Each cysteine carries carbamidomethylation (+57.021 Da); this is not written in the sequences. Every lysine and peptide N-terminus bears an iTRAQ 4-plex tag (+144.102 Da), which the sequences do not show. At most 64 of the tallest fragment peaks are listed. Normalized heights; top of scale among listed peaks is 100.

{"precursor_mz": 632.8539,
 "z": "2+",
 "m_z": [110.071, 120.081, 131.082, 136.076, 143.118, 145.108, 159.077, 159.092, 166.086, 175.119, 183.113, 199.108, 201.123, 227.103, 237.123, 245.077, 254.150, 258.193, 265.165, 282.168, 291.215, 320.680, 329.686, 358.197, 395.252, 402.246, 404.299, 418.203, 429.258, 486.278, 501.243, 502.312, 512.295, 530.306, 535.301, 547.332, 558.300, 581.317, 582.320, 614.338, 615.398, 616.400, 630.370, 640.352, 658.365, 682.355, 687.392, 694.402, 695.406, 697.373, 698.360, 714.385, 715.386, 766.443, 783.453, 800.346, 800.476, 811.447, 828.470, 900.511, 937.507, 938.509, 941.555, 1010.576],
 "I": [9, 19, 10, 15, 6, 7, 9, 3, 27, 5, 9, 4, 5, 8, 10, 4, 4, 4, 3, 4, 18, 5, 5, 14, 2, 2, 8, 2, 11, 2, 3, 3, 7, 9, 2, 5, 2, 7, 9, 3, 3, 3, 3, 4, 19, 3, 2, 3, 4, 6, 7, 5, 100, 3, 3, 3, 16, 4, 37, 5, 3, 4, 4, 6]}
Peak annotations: 166.086 (y1 +F), 237.123 (y2 +A), 258.193 (b1 +L), 429.258 (b3 +GN), 530.306 (b4 +T), 658.365 (b5 +Q), 715.386 (b6 +G), 828.470 (b7 +I), 941.555 (b8 +I), 512.295 (b4-H2O), 640.352 (b5-H2O), 697.373 (b6-H2O), 698.360 (b6-NH3), 811.447 (b7-NH3), 1010.576 (b9-H2O), 502.312 (a4), 630.370 (a5), 687.392 (a6), 800.476 (a7), 131.082 (internal-SA-CO), 159.077 (internal-SA), 183.113 (internal-IS-H2O), 201.123 (internal-IS), 120.081 (imm F), 145.108 (tag ion)
Putative peptide: LGNTQGIISAF
Match probability: 99%
Could also be: -
Elemental formula: C54[13C]3H93N14[15N]O17
Theoretical neutral mass: 1263.6945 Da
Explained intensity: 63%
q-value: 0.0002
Termini: one end was not made by the enzyme

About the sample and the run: The origin of the sample is Mus musculus. Experimental condition: material: sperm; itraq mix: Cmtm4 knockout and wild type. Peptides were generated by digestion with trypsin. The experiment used Q Exactive as its mass spectrometer.